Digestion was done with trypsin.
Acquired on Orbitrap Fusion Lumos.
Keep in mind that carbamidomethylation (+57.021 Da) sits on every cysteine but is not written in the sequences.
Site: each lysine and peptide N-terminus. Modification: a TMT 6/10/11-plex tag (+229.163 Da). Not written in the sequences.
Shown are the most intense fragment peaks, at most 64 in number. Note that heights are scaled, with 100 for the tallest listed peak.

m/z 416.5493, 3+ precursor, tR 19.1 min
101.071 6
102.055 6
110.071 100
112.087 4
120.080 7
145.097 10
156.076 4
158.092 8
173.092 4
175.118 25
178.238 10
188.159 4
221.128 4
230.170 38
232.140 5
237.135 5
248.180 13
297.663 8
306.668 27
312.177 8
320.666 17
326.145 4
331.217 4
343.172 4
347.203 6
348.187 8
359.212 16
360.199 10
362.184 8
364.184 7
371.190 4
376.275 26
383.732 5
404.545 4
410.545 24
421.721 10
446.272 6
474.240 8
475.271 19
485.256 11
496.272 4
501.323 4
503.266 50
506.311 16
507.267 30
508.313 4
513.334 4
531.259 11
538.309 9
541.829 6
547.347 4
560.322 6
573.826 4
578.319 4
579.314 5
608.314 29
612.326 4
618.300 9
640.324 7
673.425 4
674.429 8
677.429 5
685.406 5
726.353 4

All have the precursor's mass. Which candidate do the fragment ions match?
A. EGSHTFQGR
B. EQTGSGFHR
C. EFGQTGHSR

Answer: A
How many b and y ions does each candidate match? 10 for A, 3 for B and 3 for C.

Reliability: 99%
Peaks accounted for:
y1 175.118
y2 232.140
y3 360.199
y4 507.267
y5 608.314
b1 359.212
b3 503.266
b4 640.324
b4 2+ 320.666
b5 2+ 371.190
y1-NH3 158.092
y3-NH3 343.172
y6-H2O 2+ 364.184
b3-H2O 485.256
b5-H2O 2+ 362.184
a1 331.217
a3 475.271
a4 612.326
precursor-H2O 3+ 410.545
SHT internal 326.145
immonium Q 101.071
immonium E 102.055
immonium H 110.071
immonium R-NH3 112.087
immonium F 120.080
whole tag 230.170